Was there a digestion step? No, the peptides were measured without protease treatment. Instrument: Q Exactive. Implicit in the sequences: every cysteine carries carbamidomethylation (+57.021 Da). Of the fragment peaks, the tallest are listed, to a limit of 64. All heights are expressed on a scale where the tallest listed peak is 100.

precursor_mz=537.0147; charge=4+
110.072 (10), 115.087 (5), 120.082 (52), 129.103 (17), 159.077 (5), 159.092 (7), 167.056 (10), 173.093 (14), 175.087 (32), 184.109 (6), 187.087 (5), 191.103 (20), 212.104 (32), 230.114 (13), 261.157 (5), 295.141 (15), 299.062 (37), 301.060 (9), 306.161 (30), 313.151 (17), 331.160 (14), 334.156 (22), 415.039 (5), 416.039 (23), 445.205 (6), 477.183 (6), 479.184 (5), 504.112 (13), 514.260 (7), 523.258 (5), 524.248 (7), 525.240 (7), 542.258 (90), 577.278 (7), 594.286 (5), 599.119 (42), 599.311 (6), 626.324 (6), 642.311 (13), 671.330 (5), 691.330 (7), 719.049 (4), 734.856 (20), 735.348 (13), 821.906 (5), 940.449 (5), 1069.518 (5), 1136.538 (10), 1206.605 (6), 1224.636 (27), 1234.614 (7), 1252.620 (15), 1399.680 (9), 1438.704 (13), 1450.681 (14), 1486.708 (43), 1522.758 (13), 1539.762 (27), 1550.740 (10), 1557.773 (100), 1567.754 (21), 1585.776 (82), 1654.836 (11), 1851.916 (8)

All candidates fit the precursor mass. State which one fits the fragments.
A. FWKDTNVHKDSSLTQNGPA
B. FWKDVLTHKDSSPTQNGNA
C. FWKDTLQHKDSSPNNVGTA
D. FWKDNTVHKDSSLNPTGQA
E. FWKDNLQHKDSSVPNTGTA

Answer: E

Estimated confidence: very strong
Matched peaks:
110.072	imm H
120.082	imm F
159.077	int. TG
159.092	imm W
173.093	y2-H2O
184.109	int. PN-CO
191.103	y2
212.104	int. PN
230.114	y3-H2O
295.141	int. PNT-H2O
306.161	a2
313.151	int. PNT
331.160	y4-H2O
334.156	b2
445.205	y5-H2O
542.258	y6-H2O
577.278	b4
599.311	b9²⁺
642.311	y7-NH3
671.330	y13²⁺
734.856	b12-H2O²⁺
735.348	b12-NH3²⁺
1069.518	b8
1399.680	b11
1486.708	b12
1567.754	b13-H2O
1585.776	b13